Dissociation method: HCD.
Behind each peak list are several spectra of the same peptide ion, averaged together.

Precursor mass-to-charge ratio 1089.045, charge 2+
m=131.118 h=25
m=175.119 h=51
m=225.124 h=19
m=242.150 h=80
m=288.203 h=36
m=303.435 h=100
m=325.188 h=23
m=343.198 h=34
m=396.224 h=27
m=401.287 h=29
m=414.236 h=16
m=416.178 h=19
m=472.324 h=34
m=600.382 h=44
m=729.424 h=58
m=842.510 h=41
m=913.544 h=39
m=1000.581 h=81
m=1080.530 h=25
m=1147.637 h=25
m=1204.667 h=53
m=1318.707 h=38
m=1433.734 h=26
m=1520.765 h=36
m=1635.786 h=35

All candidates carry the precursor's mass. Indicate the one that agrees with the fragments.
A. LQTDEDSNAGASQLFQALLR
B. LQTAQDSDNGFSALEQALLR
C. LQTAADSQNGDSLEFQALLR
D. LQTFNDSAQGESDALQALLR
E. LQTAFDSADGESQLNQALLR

B, sequence LQTAQDSDNGFSALEQALLR.

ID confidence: 99%
Labelled peaks: [(175.119, "y1"), (225.124, "b2-NH3"), (242.150, "b2"), (288.203, "y2"), (325.188, "b3-H2O"), (343.198, "b3"), (396.224, "b4-H2O"), (401.287, "y3"), (414.236, "b4"), (416.178, "internal TAQD"), (472.324, "y4"), (600.382, "y5"), (729.424, "y6"), (842.510, "y7"), (913.544, "y8"), (1000.581, "y9"), (1080.530, "p-NH3 2+"), (1147.637, "y10"), (1204.667, "y11"), (1318.707, "y12"), (1433.734, "y13"), (1520.765, "y14"), (1635.786, "y15")]